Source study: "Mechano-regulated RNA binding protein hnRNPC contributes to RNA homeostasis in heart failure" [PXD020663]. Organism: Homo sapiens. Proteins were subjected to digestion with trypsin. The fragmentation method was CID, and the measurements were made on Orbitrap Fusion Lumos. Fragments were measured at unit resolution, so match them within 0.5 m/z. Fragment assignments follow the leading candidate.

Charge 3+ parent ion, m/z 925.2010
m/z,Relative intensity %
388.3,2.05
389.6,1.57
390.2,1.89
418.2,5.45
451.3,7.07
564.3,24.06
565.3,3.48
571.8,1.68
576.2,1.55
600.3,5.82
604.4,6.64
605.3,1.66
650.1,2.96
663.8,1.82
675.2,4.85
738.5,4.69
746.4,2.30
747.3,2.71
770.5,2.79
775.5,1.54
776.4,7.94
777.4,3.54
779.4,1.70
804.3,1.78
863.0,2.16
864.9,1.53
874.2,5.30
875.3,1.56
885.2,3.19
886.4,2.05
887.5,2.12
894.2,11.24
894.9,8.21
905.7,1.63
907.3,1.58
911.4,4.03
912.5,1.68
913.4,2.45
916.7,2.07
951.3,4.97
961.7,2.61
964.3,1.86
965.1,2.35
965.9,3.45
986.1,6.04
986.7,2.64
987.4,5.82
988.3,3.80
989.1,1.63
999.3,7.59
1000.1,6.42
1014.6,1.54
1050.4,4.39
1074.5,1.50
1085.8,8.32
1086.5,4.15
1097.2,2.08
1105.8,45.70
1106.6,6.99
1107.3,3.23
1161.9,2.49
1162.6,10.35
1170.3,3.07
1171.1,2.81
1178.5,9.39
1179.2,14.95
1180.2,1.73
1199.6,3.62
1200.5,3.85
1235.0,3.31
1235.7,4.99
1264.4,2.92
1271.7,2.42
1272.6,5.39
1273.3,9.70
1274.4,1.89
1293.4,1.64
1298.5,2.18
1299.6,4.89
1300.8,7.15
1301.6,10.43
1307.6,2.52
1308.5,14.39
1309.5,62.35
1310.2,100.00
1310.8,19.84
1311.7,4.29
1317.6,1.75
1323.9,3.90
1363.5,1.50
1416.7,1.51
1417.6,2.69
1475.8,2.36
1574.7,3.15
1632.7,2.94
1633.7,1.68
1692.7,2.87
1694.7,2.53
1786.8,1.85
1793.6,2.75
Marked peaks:
- 451.3: y1 +K(tmtpro)
- 564.3: y2 +I
- 776.4: y4 +PD
- 1199.6: y8
- 600.3: y8^2
- 770.5: y11^2 +QIV
- 894.2: y13^2 +SC(cam)
- 1085.8: y17^2
- 1178.5: y19^2 +GE
- 418.2: b1 +(tmtpro)-L
- 604.4: b3 +GE
- 675.2: b4 +A
- 746.4: b5 +A
- 1074.5: b8 +QLS
- 1475.8: b11 +C(cam)QI
- 738.5: b11^2
- 1574.7: b12 +V
- 894.9: b14^2 +GR
- 1105.8: b18^2
- 565.3: y2 M+1
- 605.3: b3 M+1
- 777.4: y4 M+1
Candidates: {"(tmtpro)-LGEAAQLSC(cam)QIVGRPLPDIK(tmtpro)": "firm"}
Modified residues: a TMTpro tag on the N-terminus, carbamidomethylation on C9 and a TMTpro tag on K20 | Molecular formula: C110[13C]14H211N29[15N]4O35S | Mass error: -0.2 ppm | Explained intensity: 28% | Bond coverage: 13 of 19 | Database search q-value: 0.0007 | Protein match: Titin (TTN, Q8WZ42) | Organism: Homo sapiens | Order not shown by the fragments: G2-E3, Q6-L7, Q10-I11, G13-R14, P15-L16, P17-D18